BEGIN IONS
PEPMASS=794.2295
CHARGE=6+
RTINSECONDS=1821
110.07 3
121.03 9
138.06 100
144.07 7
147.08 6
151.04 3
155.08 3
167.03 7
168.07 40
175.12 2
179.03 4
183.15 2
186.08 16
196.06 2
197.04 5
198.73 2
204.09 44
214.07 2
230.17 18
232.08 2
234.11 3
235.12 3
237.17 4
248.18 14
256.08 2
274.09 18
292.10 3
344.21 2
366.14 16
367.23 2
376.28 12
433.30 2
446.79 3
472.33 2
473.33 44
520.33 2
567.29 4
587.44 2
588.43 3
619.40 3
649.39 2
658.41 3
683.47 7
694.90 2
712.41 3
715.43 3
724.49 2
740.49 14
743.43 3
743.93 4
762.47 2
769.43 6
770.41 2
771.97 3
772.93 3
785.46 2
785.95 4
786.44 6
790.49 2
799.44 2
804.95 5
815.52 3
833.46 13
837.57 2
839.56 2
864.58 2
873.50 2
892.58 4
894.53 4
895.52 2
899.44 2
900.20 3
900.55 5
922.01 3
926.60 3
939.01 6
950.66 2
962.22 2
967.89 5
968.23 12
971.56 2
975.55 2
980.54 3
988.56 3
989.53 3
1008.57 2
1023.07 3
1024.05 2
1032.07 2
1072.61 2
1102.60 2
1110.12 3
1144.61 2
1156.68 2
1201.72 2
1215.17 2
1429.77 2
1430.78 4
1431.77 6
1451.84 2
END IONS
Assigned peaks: immonium H at 110.07, ox HexNAc fragment at 138.06, ox HexNAc fragment at 144.07, GP internal at 155.08, ox HexNAc-2H2O at 168.07, ox HexNAc-H2O at 186.08, ox HexNAc at 204.09, whole tag at 230.17, y2²⁺ at 237.17, ox HexHexNAc at 366.14, y1 at 376.28, y2 at 473.33, b1 at 587.44, b7-H2O²⁺ at 649.39, b7²⁺ at 658.41, y4 at 683.47, b8²⁺ at 715.43, y5 at 740.49, b9²⁺ at 771.97, b3 at 837.57, y6 at 839.56, Y0³⁺ at 900.20, Y0³⁺ isotope at 900.55, b12-NH3²⁺ at 922.01, y7 at 926.60, b4 at 950.66, Y1³⁺ at 967.89, Y1³⁺ isotope at 968.23, b13-NH3²⁺ at 971.56, b14²⁺ at 1008.57, y9 at 1156.68
Top candidate: [TMT6plex]-K[TMT6plex]LHINHNNLTESVGPLPK[TMT6plex] plus an N-glycan near 2061 Da; its composition is open, taking the precursor as the M+1 isotope peak [0.90]
Observed mass: 4759.333 Da

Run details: The sample analysed here came from Homo sapiens. Sample conditions: run type: fraction series; material: synovial tissue; mixed groups: rheumatoid arthritis pools and osteoarthritis pools; extract: high pH reversed-phase peptide fraction. Digested with trypsin. Acquisition: HCD on Q Exactive.